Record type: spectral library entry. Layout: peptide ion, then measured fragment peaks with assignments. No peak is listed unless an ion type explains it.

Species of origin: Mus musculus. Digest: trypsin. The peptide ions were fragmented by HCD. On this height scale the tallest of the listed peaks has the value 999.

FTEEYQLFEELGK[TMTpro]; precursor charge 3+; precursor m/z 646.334
120.0807	420	imm F
136.0756	46	imm Y
213.0869	16	internal TE-H2O
221.1284	36	a2
226.1635	16	y1(2+)
231.0977	40	internal TE
231.1127	36	b2-H2O
233.1648	29	internal LF-CO
241.0819	56	internal EE-H2O
242.1500	17	internal QL
249.1234	72	b2
254.6742	19	y2(2+)
259.0925	98	internal EE
261.1599	27	internal LF
277.1183	102	internal FE
292.1292	43	internal YQ
305.2143	31	intact tag
311.2165	24	y3(2+)
360.1396	29	internal TEE
360.1556	22	b3-H2O
378.1657	15	b3
390.2025	17	internal LFE
403.1615	24	internal EYQ-H2O
406.1609	59	internal FEE
421.1715	19	internal EYQ
451.3203	186	y1
507.2087	46	b4
508.3414	999	y2
519.2430	16	internal LFEE
621.4257	213	y3
642.2756	17	a5
652.2606	23	b5-H2O
670.2718	30	b5
732.4573	25	y4-H2O
750.4683	82	y4
780.3198	28	b6-H2O
798.3304	84	b6
861.5002	21	y5-H2O
879.5107	55	y5
883.4188	17	a7
893.4037	57	b7-H2O
911.4143	126	b7
1026.5778	17	y6
1040.4679	30	b8-H2O
1058.4835	36	b8
1169.5094	22	b9-H2O
1187.5243	34	b9
1316.5693	24	b10
Estimated probability: 99%